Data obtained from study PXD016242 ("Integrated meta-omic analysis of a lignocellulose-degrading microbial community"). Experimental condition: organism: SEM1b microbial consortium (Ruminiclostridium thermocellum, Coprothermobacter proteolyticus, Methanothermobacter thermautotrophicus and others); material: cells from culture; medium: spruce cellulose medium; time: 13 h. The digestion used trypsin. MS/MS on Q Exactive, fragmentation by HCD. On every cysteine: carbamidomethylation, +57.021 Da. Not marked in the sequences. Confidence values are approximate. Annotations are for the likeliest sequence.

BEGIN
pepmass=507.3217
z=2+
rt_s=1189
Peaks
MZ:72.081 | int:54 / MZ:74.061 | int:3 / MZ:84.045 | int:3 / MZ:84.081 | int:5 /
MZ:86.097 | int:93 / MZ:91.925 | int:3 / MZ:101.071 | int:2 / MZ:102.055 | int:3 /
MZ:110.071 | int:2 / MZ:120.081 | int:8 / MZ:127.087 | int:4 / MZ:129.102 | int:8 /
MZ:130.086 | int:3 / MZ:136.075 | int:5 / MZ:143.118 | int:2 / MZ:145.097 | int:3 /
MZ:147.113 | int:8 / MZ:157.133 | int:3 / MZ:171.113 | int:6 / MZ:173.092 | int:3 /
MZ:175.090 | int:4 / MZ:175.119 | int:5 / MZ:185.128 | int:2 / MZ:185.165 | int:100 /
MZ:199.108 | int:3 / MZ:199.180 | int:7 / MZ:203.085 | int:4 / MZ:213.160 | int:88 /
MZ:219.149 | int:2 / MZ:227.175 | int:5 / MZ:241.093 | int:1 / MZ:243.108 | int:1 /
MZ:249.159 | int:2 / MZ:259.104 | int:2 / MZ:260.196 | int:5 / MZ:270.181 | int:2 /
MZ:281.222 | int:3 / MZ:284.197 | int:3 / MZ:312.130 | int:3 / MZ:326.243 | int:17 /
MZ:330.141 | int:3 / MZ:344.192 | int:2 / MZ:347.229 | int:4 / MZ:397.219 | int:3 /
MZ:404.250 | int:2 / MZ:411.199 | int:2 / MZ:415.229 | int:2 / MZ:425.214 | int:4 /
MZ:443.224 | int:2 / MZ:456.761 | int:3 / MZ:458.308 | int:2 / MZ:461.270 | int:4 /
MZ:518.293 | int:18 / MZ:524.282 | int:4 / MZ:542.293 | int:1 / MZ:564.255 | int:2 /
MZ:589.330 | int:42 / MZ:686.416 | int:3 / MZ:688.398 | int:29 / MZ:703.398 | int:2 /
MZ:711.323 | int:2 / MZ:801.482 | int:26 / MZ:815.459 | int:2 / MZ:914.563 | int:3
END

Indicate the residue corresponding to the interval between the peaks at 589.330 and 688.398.
Difference 99.068, in line with valine (V) (residue mass 99.068).

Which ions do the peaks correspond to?
m/z 147.113: y1+
m/z 260.196: y2+
m/z 347.229: y3+
m/z 404.250: y4+
m/z 461.270: y5+
m/z 518.293: y6+
m/z 589.330: y7+
m/z 688.398: y8+
m/z 801.482: y9+
m/z 914.563: y10+
m/z 213.160: b2+
m/z 326.243: b3+
m/z 129.102: y1-H2O+
m/z 130.086: y1-NH3+
m/z 185.165: a2+
m/z 143.118: int(VA-CO)
m/z 171.113: int(VA)
m/z 199.180: int(LL-CO)
m/z 227.175: int(LL)
m/z 243.108: int(AGGG)
m/z 259.104: int(GGGS)
m/z 284.197: int(LVA)
m/z 72.081: V immonium
m/z 84.081: K-NH3 immonium
m/z 86.097: L/I immonium

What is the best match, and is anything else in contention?
VLLVAGGGSIK
Match confidence: confident